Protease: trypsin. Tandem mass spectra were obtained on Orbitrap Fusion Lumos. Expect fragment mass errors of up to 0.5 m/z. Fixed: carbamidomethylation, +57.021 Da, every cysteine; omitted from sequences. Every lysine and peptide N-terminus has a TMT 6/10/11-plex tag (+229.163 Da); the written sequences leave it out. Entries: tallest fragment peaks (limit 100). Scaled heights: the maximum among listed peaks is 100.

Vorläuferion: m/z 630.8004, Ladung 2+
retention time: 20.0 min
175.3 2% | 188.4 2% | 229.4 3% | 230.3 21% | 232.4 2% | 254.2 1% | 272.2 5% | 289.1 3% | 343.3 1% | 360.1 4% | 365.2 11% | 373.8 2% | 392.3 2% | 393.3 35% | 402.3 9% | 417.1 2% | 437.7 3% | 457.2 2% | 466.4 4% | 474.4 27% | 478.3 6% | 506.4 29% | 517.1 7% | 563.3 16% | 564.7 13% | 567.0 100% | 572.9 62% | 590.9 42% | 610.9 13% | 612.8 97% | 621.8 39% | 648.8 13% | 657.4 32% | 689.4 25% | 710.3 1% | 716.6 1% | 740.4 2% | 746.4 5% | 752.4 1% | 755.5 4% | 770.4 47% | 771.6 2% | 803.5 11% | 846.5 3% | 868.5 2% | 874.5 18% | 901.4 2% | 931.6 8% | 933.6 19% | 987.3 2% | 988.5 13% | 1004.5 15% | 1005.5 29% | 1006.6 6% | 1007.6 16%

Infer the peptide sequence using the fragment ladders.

The uncharged mass of the precursor at m/z 630.8004 (2+) is 1259.586 Da.

Stepping through the y ions from the C-terminus, beginning from water plus a proton (19.018):
y1 175.3: +156.3 = R
y ion 289.1: +113.8 = maybe N, or G + G
y ion 360.1: +71.0 = A
y ion 474.4: +114.3 = maybe N, or G + G
y ion 755.5: +281.1 = a gap, left open
y ion 868.5: +113.0 = L/I
Taking the last y ion from MH+ leaves 392.1 = Y with the terminal +229.16

b ladder, starting at 1.007 for a proton, read from the N-terminus:
b1 393.3: +392.3 = Y with the terminal +229.16
b2 506.4: +113.1 = L/I
b3 563.3: +56.9 = G

The complement of y 474.4 lies 223.9 from b 563.3: a gap, perhaps H + S

Combined: YLG<gap 223.9><gap 114.3>A<gap 113.8>R. These steps give only the mass of each gap. Read L as L or I.

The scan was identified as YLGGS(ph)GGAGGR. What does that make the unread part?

GS(ph) accounts for the 223.9 gap (calc. 224.020).
GG accounts for the 114.3 gap (calc. 114.043).
GG accounts for the 113.8 gap (calc. 114.043).
Peptide mass: 1259.586 Da (calculated).

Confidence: secure
Peaks accounted for: 175.3 is y1; 289.1 is y3; 360.1 is y4; 365.2 is a1; 393.3 is b1; 474.4 is y6; 478.3 is a2; 506.4 is b2; 563.3 is b3; 621.8 is prec-H2O^2; 657.4 is y9-H3PO4; 689.4 is b5-H3PO4; 746.4 is b6-H3PO4; 755.5 is y9; 770.4 is y10-H3PO4; 771.6 is y10-H3PO4 13C; 803.5 is b7-H3PO4; 868.5 is y10; 874.5 is b8-H3PO4; 931.6 is b9-H3PO4; 988.5 is b10-H3PO4